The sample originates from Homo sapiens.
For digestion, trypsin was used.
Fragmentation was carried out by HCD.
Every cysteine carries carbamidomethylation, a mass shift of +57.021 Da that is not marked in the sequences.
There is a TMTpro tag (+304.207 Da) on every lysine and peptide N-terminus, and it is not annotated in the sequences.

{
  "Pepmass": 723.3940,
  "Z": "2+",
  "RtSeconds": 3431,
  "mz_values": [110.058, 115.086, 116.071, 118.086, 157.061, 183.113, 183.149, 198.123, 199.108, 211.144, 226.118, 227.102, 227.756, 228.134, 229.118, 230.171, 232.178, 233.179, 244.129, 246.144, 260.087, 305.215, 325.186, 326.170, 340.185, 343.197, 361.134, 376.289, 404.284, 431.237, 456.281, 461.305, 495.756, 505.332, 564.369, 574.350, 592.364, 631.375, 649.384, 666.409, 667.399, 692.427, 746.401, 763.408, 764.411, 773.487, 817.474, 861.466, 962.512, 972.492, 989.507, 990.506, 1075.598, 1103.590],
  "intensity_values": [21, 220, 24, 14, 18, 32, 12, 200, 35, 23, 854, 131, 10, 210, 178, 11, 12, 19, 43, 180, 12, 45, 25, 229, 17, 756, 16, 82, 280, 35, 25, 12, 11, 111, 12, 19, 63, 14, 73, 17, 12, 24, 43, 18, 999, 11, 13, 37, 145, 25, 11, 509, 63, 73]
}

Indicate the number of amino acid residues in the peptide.
A total of 11 residues.

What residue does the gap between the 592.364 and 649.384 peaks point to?
Observed 57.020, residue mass 57.021, matched to glycine (G).

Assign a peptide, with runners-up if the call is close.
#1 VTSGDPELPQV - confident, 99%

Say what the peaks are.
118.086: y1 | 183.149: int. LP-CO | 198.123: int. PQ-CO | 199.108: int. PE-CO | 211.144: int. LP | 226.118: int. PQ | 227.102: int. PE | 228.134: y2-H2O | 229.118: y2-NH3 | 246.144: y2 | 260.087: int. SGD | 305.215: whole tag | 325.186: y3-H2O | 326.170: y3-NH3 | 340.185: int. PEL | 343.197: y3 | 361.134: int. TSGD | 376.289: a1 | 404.284: b1 | 456.281: y4 | 505.332: b2 | 564.369: a3 | 574.350: b3-H2O | 592.364: b3 | 631.375: b4-H2O | 649.384: b4 | 746.401: b5-H2O | 764.411: b5 | 861.466: b6 | 962.512: a7 | 972.492: b7-H2O | 990.506: b7 | 1075.598: a8 | 1103.590: b8